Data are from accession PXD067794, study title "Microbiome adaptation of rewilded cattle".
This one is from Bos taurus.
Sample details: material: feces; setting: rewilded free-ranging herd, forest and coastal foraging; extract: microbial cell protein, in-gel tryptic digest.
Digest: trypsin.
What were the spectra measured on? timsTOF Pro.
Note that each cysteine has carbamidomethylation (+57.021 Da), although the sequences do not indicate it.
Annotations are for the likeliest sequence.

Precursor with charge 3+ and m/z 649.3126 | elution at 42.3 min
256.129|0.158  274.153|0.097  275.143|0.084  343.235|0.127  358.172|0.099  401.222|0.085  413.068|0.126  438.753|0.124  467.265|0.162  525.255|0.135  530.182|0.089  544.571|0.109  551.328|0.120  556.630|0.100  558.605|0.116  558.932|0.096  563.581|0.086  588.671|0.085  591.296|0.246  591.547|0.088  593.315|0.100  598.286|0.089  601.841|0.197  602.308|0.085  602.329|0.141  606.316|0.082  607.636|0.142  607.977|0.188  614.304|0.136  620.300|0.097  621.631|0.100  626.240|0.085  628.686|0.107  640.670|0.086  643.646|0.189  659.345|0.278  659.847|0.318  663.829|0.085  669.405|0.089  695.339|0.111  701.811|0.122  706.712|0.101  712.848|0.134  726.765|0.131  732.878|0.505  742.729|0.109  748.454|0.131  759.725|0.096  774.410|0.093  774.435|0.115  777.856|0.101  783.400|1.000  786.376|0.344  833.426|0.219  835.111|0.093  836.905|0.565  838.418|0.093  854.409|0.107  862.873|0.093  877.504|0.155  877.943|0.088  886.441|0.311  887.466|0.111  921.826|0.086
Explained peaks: none
Putative peptide: not identified
Precursor neutral mass: 1944.916 Da